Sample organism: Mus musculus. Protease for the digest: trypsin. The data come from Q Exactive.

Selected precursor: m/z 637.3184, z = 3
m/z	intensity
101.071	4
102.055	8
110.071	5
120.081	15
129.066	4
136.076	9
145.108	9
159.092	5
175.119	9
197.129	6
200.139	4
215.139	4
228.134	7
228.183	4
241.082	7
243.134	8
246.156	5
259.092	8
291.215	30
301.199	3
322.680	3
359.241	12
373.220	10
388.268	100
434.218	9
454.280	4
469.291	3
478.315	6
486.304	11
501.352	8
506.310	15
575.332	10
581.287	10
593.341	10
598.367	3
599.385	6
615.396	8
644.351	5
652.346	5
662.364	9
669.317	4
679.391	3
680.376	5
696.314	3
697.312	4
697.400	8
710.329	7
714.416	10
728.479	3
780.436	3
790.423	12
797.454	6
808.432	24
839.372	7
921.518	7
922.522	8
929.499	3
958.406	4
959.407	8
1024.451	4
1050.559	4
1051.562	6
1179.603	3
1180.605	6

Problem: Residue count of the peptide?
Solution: Residue count: 16.

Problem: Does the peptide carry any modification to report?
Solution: Yes - an iTRAQ 4-plex tag on the N-terminus.

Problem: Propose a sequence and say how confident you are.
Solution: [+144.1021]-LDILDTAGQEEFGAMR [99%]

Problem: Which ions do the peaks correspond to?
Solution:
101.071 → immonium Q
102.055 → immonium E
120.081 → immonium F
145.108 → intact tag
175.119 → y1
373.220 → b2
434.218 → y4
486.304 → b3
581.287 → y5
599.385 → b4
710.329 → y6
714.416 → b5
797.454 → b6-H2O
839.372 → y7
1024.451 → y9

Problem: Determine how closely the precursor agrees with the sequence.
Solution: Theory gives m/z 637.3197; the error is then -2.1 ppm.

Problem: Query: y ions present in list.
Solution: y1, y4, y5, y6, y7 and y9.

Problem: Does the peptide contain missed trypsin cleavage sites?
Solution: No.

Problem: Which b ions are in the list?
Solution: b2, b3, b4 and b5.